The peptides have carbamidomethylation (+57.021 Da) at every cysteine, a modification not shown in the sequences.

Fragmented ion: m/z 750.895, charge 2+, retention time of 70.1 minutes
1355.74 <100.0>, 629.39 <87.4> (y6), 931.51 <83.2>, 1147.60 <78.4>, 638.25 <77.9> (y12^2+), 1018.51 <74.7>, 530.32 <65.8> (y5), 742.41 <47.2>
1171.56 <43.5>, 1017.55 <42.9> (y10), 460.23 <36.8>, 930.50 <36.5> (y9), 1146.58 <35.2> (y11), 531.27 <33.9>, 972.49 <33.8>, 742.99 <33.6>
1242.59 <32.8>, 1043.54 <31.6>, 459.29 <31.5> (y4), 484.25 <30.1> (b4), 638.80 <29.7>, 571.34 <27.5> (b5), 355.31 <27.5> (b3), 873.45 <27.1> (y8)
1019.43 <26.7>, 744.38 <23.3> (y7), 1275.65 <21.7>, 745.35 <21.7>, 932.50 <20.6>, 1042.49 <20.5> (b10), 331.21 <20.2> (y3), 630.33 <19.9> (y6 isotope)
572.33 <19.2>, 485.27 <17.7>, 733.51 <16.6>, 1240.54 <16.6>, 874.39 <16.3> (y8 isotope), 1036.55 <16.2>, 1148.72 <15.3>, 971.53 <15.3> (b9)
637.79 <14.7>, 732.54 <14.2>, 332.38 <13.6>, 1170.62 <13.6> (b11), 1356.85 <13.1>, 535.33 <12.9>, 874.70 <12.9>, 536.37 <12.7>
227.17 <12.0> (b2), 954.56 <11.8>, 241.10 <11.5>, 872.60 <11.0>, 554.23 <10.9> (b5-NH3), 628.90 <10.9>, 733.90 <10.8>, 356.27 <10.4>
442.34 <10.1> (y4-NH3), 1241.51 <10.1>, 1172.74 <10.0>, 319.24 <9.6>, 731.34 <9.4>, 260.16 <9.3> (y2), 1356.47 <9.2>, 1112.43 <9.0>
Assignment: LLQESGEDVAQAIK
Estimated confidence: confident
Elemental formula: C64H109N17O24
Monoisotopic mass: 1499.7831 Da
Backbone bonds with an ion: 11 of 13
Protein: Cation/H+ exchanger transmembrane domain-containing protein (AB1Y20_016835, A0AB34ID18)
Location: 654-667
Observed mass: 1499.775 Da

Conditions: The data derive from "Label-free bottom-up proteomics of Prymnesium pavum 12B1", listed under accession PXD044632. Species of origin: Prymnesium parvum. Conditions of this sample: strain: 12B1; material: lyophilized cell pellet; extract: tryptic peptides (urea/SDS lysate). enzyme=trypsin. MS/MS on Orbitrap Fusion, fragmentation by CID. MS2 resolution: low (0.5 m/z tolerance).